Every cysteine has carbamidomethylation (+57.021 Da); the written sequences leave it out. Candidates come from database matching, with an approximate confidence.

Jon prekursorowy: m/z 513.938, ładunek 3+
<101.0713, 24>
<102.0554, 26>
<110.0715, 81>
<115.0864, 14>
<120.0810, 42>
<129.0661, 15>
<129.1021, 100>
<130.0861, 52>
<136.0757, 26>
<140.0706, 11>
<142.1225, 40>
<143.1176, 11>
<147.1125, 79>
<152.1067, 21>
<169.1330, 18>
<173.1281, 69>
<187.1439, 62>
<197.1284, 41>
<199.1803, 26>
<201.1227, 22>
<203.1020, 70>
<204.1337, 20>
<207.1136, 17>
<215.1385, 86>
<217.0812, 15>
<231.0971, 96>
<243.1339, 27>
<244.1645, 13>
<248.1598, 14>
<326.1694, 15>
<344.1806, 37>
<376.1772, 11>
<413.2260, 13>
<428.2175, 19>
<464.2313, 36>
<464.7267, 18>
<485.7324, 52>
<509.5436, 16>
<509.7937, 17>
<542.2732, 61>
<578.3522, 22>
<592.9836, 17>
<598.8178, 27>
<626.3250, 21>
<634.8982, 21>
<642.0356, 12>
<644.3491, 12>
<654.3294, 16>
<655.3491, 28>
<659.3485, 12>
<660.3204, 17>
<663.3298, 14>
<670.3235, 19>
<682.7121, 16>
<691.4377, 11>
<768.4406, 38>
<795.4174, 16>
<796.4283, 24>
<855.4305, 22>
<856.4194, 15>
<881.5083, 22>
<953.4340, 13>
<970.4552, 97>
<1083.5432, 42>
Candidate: LTEIIN[+0.9840]TQHENVK
Confidence: 0.95
Next best: none in contention
Elemental formula: C66H110N18O24
Calculated mass: 1538.7940 Da
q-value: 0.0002
Species: Homo sapiens
Measured neutral mass: 1538.792 Da
Order not fixed by the main ion series: L1-T2, T7-Q8, H9-V12
Fragment annotation:
- 101.0713: Q immonium
- 102.0554: E immonium
- 110.0715: H immonium
- 129.1021: y1-H2O
- 130.0861: y1-NH3
- 147.1125: y1
- 187.1439: a2
- 197.1284: b2-H2O
- 203.1020: int TE-CO
- 215.1385: b2
- 217.0812: int N[+0.9840]T
- 231.0971: int TE
- 243.1339: int EI
- 326.1694: b3-H2O
- 344.1806: b3
- 428.2175: y7²⁺
- 485.7324: y8²⁺
- 542.2732: y9²⁺
- 598.8178: y10²⁺
- 626.3250: y5
- 654.3294: y11-H2O²⁺
- 855.4305: y7
- 953.4340: y8-NH3
- 970.4552: y8
- 1083.5432: y9

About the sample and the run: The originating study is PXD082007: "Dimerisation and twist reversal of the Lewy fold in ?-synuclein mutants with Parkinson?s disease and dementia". Derived from Homo sapiens. Conditions of this sample: material: brain; extract: sarkosyl-insoluble fraction; clinical group: Parkinson's disease; method: label-free LC-MS/MS, Q Exactive Plus. The proteins were cleaved with trypsin. The fragmentation method was HCD.